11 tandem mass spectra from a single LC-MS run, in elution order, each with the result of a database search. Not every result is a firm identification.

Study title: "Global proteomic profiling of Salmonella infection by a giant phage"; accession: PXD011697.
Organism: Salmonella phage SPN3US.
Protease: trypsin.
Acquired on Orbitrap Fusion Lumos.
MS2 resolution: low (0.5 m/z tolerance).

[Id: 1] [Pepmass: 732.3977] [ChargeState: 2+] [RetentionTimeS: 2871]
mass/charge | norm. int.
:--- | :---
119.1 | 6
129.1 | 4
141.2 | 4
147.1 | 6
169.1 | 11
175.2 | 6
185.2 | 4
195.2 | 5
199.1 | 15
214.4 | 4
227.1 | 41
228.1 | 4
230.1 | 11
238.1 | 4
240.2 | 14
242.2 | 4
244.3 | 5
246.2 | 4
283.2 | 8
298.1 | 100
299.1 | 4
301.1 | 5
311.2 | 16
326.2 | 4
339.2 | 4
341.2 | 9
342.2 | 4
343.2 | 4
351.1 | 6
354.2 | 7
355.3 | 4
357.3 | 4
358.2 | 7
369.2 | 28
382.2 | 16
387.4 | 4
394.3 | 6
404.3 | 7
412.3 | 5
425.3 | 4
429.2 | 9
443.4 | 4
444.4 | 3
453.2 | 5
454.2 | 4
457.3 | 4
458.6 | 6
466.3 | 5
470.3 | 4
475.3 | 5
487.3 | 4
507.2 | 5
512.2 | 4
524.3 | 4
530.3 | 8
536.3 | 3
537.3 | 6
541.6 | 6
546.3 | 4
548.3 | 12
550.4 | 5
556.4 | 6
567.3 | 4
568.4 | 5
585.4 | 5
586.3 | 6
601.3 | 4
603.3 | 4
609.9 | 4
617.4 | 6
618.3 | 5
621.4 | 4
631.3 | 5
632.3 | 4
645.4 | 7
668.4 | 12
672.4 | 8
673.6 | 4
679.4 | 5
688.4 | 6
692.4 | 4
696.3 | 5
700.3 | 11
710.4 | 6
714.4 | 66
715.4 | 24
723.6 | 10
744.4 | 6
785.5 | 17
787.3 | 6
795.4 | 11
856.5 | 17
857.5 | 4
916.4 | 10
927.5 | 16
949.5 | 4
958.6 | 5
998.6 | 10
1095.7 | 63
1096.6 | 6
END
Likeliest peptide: (+26.02)-AEAAPAAAAPAAATGVK (prob. 90%)
Explained peaks: 147.1 [y1], 246.2 [y2], 404.3 [y4], 475.3 [y5], 546.3 [y6], 617.4 [y7], 714.4 [y8], 785.5 [y9], 856.5 [y10], 429.2 [y10^2], 927.5 [y11], 998.6 [y12], 1095.7 [y13], 548.3 [y13^2], 227.1 [b2], 298.1 [b3], 369.2 [b4], 466.3 [b5], 537.3 [b6], 679.4 [b8], 129.1 [y1-H2O], 457.3 [y5-H2O], 351.1 [b4-H2O], 199.1 [a2], 341.2 [a4], 723.6 [precursor-H2O^2], 715.4 [y8 13C], 857.5 [y10 13C], 1096.6 [y13 13C]

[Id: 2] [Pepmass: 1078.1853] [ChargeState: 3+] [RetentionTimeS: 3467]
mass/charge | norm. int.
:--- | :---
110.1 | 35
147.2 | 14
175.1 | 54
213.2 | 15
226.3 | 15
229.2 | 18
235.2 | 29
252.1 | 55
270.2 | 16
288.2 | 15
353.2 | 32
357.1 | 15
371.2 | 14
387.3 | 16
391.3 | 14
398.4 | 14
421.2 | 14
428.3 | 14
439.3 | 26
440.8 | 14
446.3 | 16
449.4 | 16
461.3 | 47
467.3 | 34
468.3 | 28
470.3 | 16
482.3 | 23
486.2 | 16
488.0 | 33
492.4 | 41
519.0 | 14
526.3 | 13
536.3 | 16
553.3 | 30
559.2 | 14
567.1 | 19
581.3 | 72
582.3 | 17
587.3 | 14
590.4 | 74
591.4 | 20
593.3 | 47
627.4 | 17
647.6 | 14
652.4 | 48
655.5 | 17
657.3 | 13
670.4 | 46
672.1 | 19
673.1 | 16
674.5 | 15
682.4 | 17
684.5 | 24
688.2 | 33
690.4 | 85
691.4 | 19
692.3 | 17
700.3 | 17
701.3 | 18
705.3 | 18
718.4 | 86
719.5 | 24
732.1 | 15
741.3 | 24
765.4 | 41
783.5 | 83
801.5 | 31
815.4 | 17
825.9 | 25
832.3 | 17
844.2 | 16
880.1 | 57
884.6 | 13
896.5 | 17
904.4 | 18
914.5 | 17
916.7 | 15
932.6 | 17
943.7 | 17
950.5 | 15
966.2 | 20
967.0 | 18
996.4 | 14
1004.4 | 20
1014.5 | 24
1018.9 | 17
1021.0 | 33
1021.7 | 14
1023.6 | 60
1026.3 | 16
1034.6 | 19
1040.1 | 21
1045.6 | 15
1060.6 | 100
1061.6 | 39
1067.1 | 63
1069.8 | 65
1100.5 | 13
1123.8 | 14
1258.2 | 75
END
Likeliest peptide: VETHNHPTAISPW(+3.99)PGAATGSGGEIRDEGATGR (prob. 85%)
Explained peaks: 175.1 [y1], 461.3 [y5], 590.4 [y6], 705.3 [y7], 353.2 [y7^2], 488.0 [y9^2], 732.1 [y15^2], 880.1 [y19^2], 1023.6 [y21^2], 1067.1 [y22^2], 1123.8 [y23^2], 1258.2 [y26^2], 229.2 [b2], 467.3 [b4], 581.3 [b5], 718.4 [b6], 815.4 [b7], 1100.5 [b10], 387.3 [y4-NH3], 700.3 [b6-H2O], 439.3 [a4], 110.1 [H immonium], 582.3 [b5 13C], 591.4 [y6 13C], 719.5 [b6 13C]

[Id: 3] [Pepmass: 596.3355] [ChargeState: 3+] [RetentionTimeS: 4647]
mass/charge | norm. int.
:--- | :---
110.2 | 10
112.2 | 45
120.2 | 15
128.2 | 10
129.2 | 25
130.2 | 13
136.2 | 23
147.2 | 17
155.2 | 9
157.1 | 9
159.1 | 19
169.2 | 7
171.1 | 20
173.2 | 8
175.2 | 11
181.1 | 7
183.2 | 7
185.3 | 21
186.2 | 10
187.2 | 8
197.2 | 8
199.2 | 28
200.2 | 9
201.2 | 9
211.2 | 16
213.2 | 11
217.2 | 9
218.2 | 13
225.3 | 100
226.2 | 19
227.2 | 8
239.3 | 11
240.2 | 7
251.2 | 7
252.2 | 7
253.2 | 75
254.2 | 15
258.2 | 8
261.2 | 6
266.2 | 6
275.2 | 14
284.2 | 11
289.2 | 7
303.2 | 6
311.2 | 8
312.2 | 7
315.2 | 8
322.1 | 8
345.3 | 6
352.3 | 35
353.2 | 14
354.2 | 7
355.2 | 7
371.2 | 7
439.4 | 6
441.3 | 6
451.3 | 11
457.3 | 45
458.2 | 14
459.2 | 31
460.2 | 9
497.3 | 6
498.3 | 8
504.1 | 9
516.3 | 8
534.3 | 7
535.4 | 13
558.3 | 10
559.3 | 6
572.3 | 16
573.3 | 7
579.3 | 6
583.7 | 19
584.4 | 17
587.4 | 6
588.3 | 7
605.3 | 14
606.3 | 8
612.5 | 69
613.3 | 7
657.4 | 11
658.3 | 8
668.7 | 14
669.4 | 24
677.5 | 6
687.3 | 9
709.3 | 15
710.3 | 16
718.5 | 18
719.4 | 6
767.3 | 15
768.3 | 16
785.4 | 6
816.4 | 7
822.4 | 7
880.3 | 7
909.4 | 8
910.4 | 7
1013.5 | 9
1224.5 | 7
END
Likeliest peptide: (+26.02)-LLVVIGPC(+57.02)SIHDPAAAK (prob. 85%)
Explained peaks: 147.2 [y1], 218.2 [y2], 289.2 [y3], 457.3 [y5], 572.3 [y6], 709.3 [y7], 822.4 [y8], 275.2 [y8^3], 909.4 [y9], 535.4 [y10^2], 583.7 [y11^2], 612.5 [y12^2], 668.7 [y13^2], 253.2 [b2], 352.3 [b3], 451.3 [b4], 785.4 [b15^2], 112.2 [a1], 225.3 [a2], 718.5 [b7 or y14^2], 110.2 [H immonium], 458.2 [y5 13C], 573.3 [y6 13C]

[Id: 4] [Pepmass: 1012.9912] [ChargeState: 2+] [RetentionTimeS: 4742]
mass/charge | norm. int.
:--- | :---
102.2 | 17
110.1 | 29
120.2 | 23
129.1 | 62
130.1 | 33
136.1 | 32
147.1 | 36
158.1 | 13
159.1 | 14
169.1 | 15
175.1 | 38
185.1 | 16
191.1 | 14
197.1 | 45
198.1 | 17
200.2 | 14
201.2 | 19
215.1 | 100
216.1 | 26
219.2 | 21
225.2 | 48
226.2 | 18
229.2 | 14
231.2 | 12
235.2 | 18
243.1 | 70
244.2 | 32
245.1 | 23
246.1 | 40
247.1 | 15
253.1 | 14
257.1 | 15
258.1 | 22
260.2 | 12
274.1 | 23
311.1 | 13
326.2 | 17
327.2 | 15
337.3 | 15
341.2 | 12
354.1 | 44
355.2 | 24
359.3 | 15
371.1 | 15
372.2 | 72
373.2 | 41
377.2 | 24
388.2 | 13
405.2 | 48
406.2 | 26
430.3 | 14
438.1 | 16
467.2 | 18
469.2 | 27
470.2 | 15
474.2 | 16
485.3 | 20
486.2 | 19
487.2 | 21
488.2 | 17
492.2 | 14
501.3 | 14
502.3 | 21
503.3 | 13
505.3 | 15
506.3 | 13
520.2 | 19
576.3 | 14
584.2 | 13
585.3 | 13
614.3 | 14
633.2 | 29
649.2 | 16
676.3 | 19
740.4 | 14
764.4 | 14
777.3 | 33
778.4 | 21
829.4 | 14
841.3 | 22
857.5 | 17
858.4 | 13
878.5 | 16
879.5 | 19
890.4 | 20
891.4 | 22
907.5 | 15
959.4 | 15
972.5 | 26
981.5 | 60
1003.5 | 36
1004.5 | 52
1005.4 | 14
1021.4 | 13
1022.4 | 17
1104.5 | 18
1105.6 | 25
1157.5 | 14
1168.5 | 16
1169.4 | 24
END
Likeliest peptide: EIELEDKFE(+14.02)NMGAQMVK (prob. 90%)
Explained peaks: 147.1 [y1], 246.1 [y2], 377.2 [y3], 505.3 [y4], 576.3 [y5], 633.2 [y6], 764.4 [y7], 878.5 [y8], 1021.4 [y9], 1168.5 [y10], 243.1 [b2], 372.2 [b3], 485.3 [b4], 614.3 [b5], 857.5 [b7], 129.1 [y1-H2O], 229.2 [y2-NH3], 487.2 [y4-H2O], 354.1 [b3-H2O], 467.2 [b4-H2O], 215.1 [a2], 829.4 [a7]

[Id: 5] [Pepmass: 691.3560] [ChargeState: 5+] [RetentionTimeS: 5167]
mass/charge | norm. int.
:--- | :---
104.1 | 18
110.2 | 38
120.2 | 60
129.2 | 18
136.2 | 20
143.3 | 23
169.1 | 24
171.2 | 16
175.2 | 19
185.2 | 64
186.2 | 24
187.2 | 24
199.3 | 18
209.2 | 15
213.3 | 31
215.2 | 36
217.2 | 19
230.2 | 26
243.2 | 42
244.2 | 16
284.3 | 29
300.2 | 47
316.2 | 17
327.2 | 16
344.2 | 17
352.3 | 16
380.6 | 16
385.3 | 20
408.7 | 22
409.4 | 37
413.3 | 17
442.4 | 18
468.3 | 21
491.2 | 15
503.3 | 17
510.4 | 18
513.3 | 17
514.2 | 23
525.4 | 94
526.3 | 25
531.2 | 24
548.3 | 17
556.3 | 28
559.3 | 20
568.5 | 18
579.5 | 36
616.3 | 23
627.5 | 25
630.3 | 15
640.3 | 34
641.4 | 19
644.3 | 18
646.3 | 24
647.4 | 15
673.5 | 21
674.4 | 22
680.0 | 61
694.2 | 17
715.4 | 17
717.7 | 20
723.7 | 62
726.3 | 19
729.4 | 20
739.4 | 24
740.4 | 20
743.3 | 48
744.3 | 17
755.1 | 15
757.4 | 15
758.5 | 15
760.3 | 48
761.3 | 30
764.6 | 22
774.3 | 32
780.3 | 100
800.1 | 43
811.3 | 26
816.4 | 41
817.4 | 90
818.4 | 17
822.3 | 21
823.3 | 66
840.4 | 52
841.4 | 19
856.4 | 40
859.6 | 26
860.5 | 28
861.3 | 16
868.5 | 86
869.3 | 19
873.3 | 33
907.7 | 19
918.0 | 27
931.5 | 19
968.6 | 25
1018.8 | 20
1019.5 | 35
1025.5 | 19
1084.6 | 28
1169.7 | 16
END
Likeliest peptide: VINDNFGIIEGLMTTVHATTATQK(+57.02)TVDGPSHK (prob. 75%)
Explained peaks: 284.3 [y2], 468.3 [y4], 525.4 [y5], 640.3 [y6], 739.4 [y7], 840.4 [y8], 1025.5 [y9], 513.3 [y9^2], 764.6 [y14^2], 800.1 [y15^2], 868.5 [y16^2], 579.5 [y16^3], 918.0 [y17^2], 968.6 [y18^2], 1019.5 [y19^2], 680.0 [y19^3], 1084.6 [y20^2], 723.7 [y20^3], 1169.7 [y22^2], 780.3 [y22^3], 823.3 [y23^3], 213.3 [b2], 327.2 [b3], 556.3 [b5], 760.3 [b7], 873.3 [b8], 743.3 [b7-NH3], 856.4 [b8-NH3], 185.2 [a2], 859.6 [b16^2 or y16-H2O^2], 104.1 [M immonium], 110.2 [H immonium], 120.2 [F immonium], 526.3 [y5 13C], 641.4 [y6 13C], 744.3 [b7-NH3 13C], 761.3 [b7 13C], 841.4 [y8 13C]

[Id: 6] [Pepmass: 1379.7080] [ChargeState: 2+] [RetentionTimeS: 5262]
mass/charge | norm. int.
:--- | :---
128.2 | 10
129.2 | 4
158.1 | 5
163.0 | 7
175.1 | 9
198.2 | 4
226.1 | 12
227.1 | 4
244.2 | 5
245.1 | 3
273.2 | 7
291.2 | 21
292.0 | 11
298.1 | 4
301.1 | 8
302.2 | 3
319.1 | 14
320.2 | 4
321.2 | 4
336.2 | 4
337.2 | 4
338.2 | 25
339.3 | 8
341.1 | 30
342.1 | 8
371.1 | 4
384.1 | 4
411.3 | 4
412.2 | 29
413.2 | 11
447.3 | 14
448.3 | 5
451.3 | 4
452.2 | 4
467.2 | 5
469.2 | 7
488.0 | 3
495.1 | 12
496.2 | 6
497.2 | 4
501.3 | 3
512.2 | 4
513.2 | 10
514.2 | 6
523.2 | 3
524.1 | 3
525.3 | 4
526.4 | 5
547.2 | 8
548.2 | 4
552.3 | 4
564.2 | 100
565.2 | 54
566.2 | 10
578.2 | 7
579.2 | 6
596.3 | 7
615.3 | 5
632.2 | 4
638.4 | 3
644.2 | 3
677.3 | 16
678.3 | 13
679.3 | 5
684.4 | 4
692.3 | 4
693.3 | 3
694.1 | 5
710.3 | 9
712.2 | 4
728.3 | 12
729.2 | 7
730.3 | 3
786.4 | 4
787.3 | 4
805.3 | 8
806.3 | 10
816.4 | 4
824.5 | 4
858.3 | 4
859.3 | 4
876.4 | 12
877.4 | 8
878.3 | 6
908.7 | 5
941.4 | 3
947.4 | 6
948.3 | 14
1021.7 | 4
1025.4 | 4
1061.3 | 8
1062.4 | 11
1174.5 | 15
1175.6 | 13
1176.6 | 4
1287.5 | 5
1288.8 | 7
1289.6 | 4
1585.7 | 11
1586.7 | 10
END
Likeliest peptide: (+42.01)-LYQPQDATTNPSLILNAAQIPEYR (prob. 90%)
Explained peaks: 175.1 [y1], 338.2 [y2], 467.2 [y3], 564.2 [y4], 677.3 [y5], 805.3 [y6], 876.4 [y7], 947.4 [y8], 1061.3 [y9], 1287.5 [y11], 319.1 [b2], 447.3 [b3], 858.3 [b7], 547.2 [y4-NH3], 859.3 [y7-NH3], 301.1 [b2-H2O], 941.4 [b8-H2O], 291.2 [a2], 644.2 [a5], 1174.5 [b10 or y10], 448.3 [b3 13C], 877.4 [y7 13C]

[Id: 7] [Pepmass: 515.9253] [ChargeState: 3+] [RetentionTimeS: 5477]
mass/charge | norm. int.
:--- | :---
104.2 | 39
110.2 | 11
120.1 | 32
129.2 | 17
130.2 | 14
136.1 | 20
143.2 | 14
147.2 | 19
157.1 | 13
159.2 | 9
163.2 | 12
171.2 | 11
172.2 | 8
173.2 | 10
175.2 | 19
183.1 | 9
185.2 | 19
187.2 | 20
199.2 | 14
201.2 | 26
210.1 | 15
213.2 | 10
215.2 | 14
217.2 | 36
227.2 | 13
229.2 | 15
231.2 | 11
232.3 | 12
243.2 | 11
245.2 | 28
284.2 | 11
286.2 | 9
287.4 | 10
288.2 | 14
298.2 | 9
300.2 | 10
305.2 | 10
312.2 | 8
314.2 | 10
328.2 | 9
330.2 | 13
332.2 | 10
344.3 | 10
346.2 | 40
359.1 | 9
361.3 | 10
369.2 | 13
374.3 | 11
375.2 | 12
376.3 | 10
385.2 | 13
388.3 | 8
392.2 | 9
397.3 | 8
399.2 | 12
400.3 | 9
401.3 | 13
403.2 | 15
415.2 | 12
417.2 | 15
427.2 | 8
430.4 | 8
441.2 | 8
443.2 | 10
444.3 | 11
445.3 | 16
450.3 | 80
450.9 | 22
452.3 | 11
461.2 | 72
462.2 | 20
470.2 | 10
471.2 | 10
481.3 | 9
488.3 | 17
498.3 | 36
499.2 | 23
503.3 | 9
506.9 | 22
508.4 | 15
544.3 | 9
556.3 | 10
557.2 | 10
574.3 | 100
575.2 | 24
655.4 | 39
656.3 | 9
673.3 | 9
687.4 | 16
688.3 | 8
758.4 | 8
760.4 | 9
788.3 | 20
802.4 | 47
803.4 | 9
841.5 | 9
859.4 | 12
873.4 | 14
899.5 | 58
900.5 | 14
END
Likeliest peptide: MLQ(+0.98)EAVDALLDNGR (prob. 98%)
Explained peaks: 175.2 [y1], 346.2 [y3], 461.2 [y4], 687.4 [y6], 758.4 [y7], 873.4 [y8], 245.2 [b2], 374.3 [b3], 673.3 [b6], 788.3 [b7], 859.4 [b8], 430.4 [b8^2], 157.1 [y1-H2O], 443.2 [y4-H2O], 227.2 [b2-H2O], 655.4 [b6-H2O], 217.2 [a2], 556.3 [b5-H2O or y5-H2O], 557.2 [b5-NH3 or y5-NH3], 574.3 [y5 or b5], 104.2 [M immonium], 462.2 [y4 13C], 688.3 [y6 13C]

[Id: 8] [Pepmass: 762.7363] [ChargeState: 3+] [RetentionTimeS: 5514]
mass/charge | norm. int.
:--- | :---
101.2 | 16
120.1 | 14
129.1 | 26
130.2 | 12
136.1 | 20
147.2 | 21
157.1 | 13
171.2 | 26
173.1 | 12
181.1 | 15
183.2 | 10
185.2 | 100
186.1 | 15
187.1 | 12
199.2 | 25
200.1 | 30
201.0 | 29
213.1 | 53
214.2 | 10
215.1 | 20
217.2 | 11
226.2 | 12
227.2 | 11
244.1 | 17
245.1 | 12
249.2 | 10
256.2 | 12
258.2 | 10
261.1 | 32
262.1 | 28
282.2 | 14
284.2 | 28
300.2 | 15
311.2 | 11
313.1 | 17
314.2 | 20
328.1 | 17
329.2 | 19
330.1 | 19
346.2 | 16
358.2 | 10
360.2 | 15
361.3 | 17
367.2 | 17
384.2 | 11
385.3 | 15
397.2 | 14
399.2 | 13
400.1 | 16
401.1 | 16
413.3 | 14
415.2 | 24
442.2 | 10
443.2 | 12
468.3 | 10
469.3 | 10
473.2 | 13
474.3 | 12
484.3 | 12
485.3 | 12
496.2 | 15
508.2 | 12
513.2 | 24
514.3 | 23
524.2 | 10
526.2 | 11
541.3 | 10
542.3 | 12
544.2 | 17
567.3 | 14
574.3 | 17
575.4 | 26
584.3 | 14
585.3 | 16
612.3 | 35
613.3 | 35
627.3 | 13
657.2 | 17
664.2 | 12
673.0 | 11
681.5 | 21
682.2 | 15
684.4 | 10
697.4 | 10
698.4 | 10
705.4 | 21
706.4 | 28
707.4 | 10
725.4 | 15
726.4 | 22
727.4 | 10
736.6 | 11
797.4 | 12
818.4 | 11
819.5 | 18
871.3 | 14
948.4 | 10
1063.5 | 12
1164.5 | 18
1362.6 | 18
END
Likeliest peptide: VLAEQALAQPTTDELMTLVN(+0.98)K (prob. 95%)
Explained peaks: 147.2 [y1], 262.1 [y2], 361.3 [y3], 474.3 [y4], 575.4 [y5], 706.4 [y6], 819.5 [y7], 948.4 [y8], 1063.5 [y9], 1164.5 [y10], 213.1 [b2], 284.2 [b3], 413.3 [b4], 541.3 [b5], 725.4 [b7], 129.1 [y1-H2O], 244.1 [y2-H2O], 185.2 [a2], 256.2 [a3], 584.3 [a6], 697.4 [a7], 612.3 [b6 or b12^2]

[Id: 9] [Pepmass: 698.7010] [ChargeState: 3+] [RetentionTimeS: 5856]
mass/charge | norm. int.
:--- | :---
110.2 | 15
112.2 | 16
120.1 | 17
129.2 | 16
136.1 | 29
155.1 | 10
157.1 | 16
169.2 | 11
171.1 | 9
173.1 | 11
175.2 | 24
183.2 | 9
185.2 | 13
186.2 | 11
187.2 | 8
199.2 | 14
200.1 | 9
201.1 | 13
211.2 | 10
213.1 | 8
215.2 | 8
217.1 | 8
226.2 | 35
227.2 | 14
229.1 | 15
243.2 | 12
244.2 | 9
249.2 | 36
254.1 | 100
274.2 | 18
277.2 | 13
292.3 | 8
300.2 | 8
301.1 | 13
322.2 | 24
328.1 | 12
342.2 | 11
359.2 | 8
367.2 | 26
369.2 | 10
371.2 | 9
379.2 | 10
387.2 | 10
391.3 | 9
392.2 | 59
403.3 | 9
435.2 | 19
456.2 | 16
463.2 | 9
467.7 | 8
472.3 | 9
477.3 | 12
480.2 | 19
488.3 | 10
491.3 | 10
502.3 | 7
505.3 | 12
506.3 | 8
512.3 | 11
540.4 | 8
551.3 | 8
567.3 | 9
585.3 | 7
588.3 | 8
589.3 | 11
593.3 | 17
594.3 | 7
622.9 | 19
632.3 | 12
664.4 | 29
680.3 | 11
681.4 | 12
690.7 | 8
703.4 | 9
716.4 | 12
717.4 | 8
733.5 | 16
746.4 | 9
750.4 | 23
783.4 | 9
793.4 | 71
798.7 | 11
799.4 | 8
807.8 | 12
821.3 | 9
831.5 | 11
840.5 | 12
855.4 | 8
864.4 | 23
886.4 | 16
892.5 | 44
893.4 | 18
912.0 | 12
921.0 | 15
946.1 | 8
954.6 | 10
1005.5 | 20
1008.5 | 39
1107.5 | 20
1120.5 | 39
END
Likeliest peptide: (+26.02)-INIIDTPGHVDFTIEVER (prob. 90%)
Explained peaks: 403.3 [y3], 746.4 [y6], 893.4 [y7], 1008.5 [y8], 1107.5 [y9], 622.9 [y10^2], 750.4 [y13^2], 807.8 [y14^2], 864.4 [y15^2], 921.0 [y16^2], 254.1 [b2], 367.2 [b3], 480.2 [b4], 793.4 [b7], 855.4 [y15-H2O^2], 463.2 [b4-NH3], 226.2 [a2], 567.3 [a5], 110.2 [H immonium], 120.1 [F immonium]

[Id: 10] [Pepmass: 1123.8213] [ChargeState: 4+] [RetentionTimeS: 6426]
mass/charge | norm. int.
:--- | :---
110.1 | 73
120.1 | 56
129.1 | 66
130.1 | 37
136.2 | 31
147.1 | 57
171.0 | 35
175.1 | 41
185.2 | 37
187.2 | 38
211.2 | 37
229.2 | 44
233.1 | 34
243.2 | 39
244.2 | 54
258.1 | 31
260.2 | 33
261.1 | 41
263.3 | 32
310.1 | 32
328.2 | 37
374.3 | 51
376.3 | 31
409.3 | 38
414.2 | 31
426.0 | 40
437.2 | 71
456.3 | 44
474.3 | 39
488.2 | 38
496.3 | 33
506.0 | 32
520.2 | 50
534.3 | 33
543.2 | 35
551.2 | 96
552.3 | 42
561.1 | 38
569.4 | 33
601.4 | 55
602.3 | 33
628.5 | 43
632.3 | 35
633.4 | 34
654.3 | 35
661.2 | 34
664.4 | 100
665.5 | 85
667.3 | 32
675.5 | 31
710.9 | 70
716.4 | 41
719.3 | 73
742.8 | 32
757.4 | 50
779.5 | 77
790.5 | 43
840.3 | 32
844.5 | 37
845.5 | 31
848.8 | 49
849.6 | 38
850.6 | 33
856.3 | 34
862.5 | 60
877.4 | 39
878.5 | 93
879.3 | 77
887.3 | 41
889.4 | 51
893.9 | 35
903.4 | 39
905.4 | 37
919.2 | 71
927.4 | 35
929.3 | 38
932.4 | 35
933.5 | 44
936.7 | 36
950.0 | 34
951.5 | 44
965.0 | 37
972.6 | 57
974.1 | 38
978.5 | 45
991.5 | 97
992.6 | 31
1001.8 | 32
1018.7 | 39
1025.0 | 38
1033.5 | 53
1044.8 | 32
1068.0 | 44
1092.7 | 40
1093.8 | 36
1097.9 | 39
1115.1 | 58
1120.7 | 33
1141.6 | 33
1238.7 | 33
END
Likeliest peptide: LGEHNIDVLEGNEQFINAAKIITHPNFN(+0.98)GNTLDNDIM(+15.99)LIK (prob. 30%); else LGEHNIDVLEGNEQFINAAKIITHPNFNGNTLDNDIM(+15.99)LIK as its M+1 isotope (prob. 10%); else LGEHNIDVLEGN(+0.98)EQFINAAKIITHPNFNGNTLDNDIM(+15.99)LIK (prob. 10%); else LGEHNIDVLEGNEQ(+0.98)FINAAKIITHPNFNGNTLDNDIM(+15.99)LIK (prob. 10%)
Explained peaks, assuming the first: 147.1 [y1], 260.2 [y2], 520.2 [y4], 633.4 [y5], 862.5 [y7], 171.0 [b2], 437.2 [b4], 551.2 [b5], 664.4 [b6], 779.5 [b7], 878.5 [b8], 991.5 [b9], 129.1 [y1-H2O], 110.1 [H immonium], 120.1 [F immonium], 552.3 [b5 13C], 992.6 [b9 13C]

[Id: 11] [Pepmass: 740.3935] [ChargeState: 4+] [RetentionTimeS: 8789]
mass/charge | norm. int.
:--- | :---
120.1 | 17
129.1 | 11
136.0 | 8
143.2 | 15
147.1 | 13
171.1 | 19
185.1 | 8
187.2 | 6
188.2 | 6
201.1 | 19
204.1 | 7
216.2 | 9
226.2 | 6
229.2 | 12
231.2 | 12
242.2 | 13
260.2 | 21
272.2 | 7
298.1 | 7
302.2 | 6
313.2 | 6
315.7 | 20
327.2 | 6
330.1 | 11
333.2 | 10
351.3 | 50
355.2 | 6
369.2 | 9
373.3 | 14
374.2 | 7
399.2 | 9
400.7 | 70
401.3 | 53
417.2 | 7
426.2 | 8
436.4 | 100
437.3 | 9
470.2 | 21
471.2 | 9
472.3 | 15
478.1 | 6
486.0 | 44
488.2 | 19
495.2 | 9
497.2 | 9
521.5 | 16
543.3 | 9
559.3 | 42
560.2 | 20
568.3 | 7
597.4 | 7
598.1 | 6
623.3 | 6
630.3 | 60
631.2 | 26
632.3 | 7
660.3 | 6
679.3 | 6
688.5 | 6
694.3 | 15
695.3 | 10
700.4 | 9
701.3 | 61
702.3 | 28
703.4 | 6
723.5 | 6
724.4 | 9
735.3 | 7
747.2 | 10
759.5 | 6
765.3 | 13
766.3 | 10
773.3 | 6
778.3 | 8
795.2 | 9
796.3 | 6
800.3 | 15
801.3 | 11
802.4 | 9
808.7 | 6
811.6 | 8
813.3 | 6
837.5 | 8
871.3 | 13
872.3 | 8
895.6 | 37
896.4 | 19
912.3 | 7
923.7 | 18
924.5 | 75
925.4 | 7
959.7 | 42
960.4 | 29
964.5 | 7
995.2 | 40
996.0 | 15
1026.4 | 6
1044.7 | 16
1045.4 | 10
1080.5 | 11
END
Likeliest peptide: (+26.02)-FGVSAAAAVAVAAGPAEAAEEKTEFDVILK (prob. 80%)
Explained peaks: 147.1 [y1], 260.2 [y2], 373.3 [y3], 187.2 [y3^2], 472.3 [y4], 964.5 [y8], 895.6 [y16^2], 959.7 [y18^2], 995.2 [y19^2], 1044.7 [y20^2], 231.2 [b2], 330.1 [b3], 417.2 [b4], 488.2 [b5], 559.3 [b6], 630.3 [b7], 701.3 [b8], 351.3 [b8^2], 800.3 [b9], 400.7 [b9^2], 871.3 [b10], 436.4 [b10^2], 486.0 [b11^2], 242.2 [y2-H2O], 399.2 [b4-H2O], 470.2 [b5-H2O], 302.2 [a3], 120.1 [F immonium], 560.2 [b6 13C], 631.2 [b7 13C], 702.3 [b8 13C], 872.3 [b10 13C]